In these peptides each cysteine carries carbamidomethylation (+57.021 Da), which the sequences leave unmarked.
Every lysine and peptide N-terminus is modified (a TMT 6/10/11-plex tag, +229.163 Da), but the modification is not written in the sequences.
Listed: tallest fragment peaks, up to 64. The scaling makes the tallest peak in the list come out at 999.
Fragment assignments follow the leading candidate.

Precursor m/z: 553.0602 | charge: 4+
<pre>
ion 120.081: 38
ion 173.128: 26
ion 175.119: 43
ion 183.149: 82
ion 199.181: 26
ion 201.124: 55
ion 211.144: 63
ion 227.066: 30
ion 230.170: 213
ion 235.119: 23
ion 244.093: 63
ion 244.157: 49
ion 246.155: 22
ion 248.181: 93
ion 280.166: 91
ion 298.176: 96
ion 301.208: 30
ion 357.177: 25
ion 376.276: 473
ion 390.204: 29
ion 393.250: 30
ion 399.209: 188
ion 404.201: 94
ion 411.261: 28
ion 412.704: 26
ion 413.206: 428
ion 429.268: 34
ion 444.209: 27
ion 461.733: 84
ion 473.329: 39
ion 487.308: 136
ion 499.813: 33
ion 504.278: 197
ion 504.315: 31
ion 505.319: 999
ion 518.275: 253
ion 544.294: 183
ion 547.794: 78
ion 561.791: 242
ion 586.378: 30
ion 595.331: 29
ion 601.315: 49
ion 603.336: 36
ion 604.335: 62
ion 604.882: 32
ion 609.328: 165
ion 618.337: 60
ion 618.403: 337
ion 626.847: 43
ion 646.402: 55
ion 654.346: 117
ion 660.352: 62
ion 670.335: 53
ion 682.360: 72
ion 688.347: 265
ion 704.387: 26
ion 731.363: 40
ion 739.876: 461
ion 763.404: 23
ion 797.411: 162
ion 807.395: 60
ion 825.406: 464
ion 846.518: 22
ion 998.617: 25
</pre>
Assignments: 376.276 y1+, 505.319 y2+, 618.403 y3+, 846.518 y5+, 301.208 b1+, 429.268 b2+, 544.294 b3+, 601.315 b4+, 688.347 b5+, 825.406 b6+, 413.206 b6++, 461.733 b7++, 518.275 b8++, 561.791 b9++, 618.337 b10++, 682.360 b11++, 739.876 b12++, 487.308 y2-H2O+, 244.157 y2-H2O++, 411.261 b2-H2O+, 670.335 b5-H2O+, 807.395 b6-H2O+, 404.201 b6-H2O++, 609.328 b10-H2O++, 731.363 b12-NH3++, 660.352 a5+, 797.411 a6+, 173.128 LS-CO internal, 183.149 PL-CO internal, 201.124 LS internal, 211.144 PL internal, 235.119 HP internal, 244.093 QD internal, 280.166 PLS-H2O internal, 298.176 PLS internal, 357.177 LQD internal, 444.209 SLQD internal, 654.346 PLSLQD internal, 230.170 whole tag
Ranked matches:
1. AQDGSHPLSLQDLIEK - 0.99
Chemical formula: C91[13C]8H163N23[15N]2O31 | Theoretical neutral mass: 2208.2156 Da | Error: -1.8 ppm | Share of listed intensity explained: 83% | Cleavages seen: 15 of 15 | Source protein: Protein transport protein Sec31A (SEC31A, O94979) | Precursor neutral mass: 2208.212 Da | Residues the ladder does not order: none

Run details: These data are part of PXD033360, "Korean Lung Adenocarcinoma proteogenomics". Organism: Homo sapiens. Experimental condition: material: lung tissue; clinical group: never-smoker lung adenocarcinoma without EGFR or ALK alteration; extract: tryptic peptides, high-pH reversed-phase fraction, global proteome; fraction: 16. Digestion protease: trypsin. The instrument was Q Exactive, and the fragmentation method was HCD.